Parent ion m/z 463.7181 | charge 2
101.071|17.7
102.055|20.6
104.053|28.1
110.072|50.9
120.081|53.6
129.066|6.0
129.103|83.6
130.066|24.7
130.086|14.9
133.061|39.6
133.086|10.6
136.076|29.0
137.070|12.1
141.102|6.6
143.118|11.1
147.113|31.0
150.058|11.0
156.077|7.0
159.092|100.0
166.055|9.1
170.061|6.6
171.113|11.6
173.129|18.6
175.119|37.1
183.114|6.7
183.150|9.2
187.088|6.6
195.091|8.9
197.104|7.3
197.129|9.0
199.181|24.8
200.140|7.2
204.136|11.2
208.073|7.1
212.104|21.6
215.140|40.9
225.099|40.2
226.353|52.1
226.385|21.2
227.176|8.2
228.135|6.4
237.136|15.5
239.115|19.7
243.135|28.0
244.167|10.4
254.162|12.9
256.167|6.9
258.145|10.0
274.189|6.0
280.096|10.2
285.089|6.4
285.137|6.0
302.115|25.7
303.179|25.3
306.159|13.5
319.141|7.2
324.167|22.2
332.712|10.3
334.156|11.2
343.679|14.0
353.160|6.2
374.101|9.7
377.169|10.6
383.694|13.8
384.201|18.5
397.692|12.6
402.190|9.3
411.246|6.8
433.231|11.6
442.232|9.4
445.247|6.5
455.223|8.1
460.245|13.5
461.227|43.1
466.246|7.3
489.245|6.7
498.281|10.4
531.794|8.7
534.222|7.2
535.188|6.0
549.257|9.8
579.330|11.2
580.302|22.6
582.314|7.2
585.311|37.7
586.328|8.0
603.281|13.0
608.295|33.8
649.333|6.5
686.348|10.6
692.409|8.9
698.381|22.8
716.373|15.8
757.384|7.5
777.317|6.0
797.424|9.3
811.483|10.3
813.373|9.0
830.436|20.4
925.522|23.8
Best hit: SHVHFWN
Match probability: 0.90
PTMs: none | Precursor mass error: +2.3 ppm | Share of listed intensity explained: 28% | Protein's organism: Homo sapiens | Order taken from the database: S1-H2
Assignments: imm(H) at 110.072, imm(F) at 120.081, y1 at 133.061, imm(W) at 159.092, a2 at 197.104, b2 at 225.099, y2-NH3 at 302.115, b3-H2O at 306.159, y2 at 319.141, b3 at 324.167, b6^2 at 397.692, a4 at 433.231, b4 at 461.227, a5 at 580.302, b5 at 608.295

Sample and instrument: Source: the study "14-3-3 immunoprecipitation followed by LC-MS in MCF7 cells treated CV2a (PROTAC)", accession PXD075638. Species sampled: Homo sapiens. Conditions of this sample: strain: MCF7; material: cells; extract: pan-14-3-3 immunoprecipitation. Protein cleavage by trypsin. Acquisition: HCD on Orbitrap Exploris 480.